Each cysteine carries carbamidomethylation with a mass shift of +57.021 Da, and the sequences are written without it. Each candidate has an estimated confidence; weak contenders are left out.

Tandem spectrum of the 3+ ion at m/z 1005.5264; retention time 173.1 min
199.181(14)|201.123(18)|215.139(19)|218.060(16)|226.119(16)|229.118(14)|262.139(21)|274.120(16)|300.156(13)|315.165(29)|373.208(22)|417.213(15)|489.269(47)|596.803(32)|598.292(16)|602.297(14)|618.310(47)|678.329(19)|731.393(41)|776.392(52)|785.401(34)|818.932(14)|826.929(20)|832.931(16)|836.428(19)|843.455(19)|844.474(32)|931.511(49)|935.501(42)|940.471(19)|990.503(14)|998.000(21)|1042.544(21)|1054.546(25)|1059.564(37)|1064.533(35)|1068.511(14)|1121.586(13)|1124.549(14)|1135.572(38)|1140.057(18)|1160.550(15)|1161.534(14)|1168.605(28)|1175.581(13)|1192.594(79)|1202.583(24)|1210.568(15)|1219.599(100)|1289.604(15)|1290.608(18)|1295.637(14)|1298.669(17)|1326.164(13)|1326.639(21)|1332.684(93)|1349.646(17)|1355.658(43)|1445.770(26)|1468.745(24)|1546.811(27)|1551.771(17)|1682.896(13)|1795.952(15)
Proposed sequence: VLDVSHNAVEAGYLTILCQSLLENLDK (confidence 0.99)
Modifications: only the fixed ones
Molecular formula: C132H216N34O44S
Precursor error: +4.8 ppm
Bond coverage: 17 of 26
From protein: Protein transport protein Sec24B (SEC24B, O95487)
Organism: Homo sapiens
Measured neutral mass: 3013.557 Da
Order not shown by the fragments: V1-A8, N24-L25, D26-K27
Labelled peaks:
| m/z | ion |
|---|---|
| 262.139 | y2+ |
| 489.269 | y4+ |
| 618.310 | y5+ |
| 731.393 | y6+ |
| 844.474 | y7+ |
| 931.511 | y8+ |
| 1059.564 | y9+ |
| 1219.599 | y10+ |
| 1332.684 | y11+ |
| 1445.770 | y12+ |
| 1546.811 | y13+ |
| 836.428 | b8+ |
| 935.501 | b9+ |
| 1064.533 | b10+ |
| 1135.572 | b11+ |
| 1192.594 | b12+ |
| 596.803 | b12++ |
| 1355.658 | b13+ |
| 678.329 | b13++ |
| 1468.745 | b14+ |
| 785.401 | b15++ |
| 1682.896 | b16+ |
| 1795.952 | b17+ |
| 1202.583 | y10-NH3+ |
| 1175.581 | b12-NH3+ |
| 1551.771 | b15-H2O+ |
| 776.392 | b15-H2O++ |
| 832.931 | b16-H2O++ |
| 201.123 | internal SL |
| 215.139 | internal LT |
| 229.118 | internal LD |
| 274.120 | internal LC |
| 300.156 | internal AVE |

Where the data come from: Organism(s): Homo sapiens. Experimental condition: run type: fraction series; material: cell lysate tryptic digest; method: 2D SCX-RP UHPLC-MS/MS, long gradients; fraction: SCX 50 mM salt step. Fragmentation technique: HCD.